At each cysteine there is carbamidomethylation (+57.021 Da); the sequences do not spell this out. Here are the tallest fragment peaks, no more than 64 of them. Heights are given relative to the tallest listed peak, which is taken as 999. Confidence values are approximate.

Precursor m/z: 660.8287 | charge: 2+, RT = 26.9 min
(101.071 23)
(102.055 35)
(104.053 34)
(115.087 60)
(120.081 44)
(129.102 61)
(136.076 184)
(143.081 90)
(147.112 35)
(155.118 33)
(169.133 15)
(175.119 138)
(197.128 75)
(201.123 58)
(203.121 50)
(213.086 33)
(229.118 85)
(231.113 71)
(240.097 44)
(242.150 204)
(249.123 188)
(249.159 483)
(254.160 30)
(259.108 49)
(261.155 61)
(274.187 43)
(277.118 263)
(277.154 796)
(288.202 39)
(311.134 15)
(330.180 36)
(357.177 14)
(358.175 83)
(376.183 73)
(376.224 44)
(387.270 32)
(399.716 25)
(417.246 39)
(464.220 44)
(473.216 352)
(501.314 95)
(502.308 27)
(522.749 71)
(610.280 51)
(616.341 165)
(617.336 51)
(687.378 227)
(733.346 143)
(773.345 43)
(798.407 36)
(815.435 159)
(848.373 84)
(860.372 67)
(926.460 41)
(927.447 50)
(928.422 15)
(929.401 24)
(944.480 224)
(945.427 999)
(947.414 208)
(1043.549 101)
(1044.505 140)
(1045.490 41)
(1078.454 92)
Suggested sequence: YLVPDSNDEIR (90%)
Formula: C57H89N15O21
Error: +5.4 ppm
Explained intensity: 50%
Backbone bonds with an ion: 7 of 10
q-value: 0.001
Measured neutral mass: 1319.643 Da
Stretches of unproven order: Y1-L2, S6-D8
Labelled peaks:
(101.071 23) none
(102.055 35) E immonium
(104.053 34) none
(115.087 60) none
(120.081 44) none
(129.102 61) none
(136.076 184) Y immonium
(143.081 90) none
(147.112 35) none
(155.118 33) none
(169.133 15) int(VP-28)
(175.119 138) y_1
(197.128 75) int(VP)
(201.123 58) none
(203.121 50) none
(213.086 33) int(PD)
(229.118 85) none
(231.113 71) none
(240.097 44) none
(242.150 204) none
(249.123 188) none
(249.159 483) a_2
(254.160 30) none
(259.108 49) none
(261.155 61) none
(274.187 43) none
(277.118 263) none
(277.154 796) b_2
(288.202 39) y_2
(311.134 15) none
(330.180 36) none
(357.177 14) none
(358.175 83) y_6-18^2
(376.183 73) none
(376.224 44) b_3
(387.270 32) none
(399.716 25) none
(417.246 39) y_3
(464.220 44) none
(473.216 352) y_8^2
(501.314 95) none
(502.308 27) none
(522.749 71) y_9^2
(610.280 51) none
(616.341 165) none
(617.336 51) none
(687.378 227) none
(733.346 143) y_6
(773.345 43) none
(798.407 36) none
(815.435 159) none
(848.373 84) y_7
(860.372 67) none
(926.460 41) none
(927.447 50) none
(928.422 15) none
(929.401 24) none
(944.480 224) none
(945.427 999) y_8
(947.414 208) none
(1043.549 101) none
(1044.505 140) none
(1045.490 41) none
(1078.454 92) none

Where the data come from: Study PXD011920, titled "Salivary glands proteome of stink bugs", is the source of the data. Sample conditions: material: salivary glands (mature females); extract: soluble protein, trypsin digest. The proteins had been digested by trypsin. Instrument: Q Exactive Plus.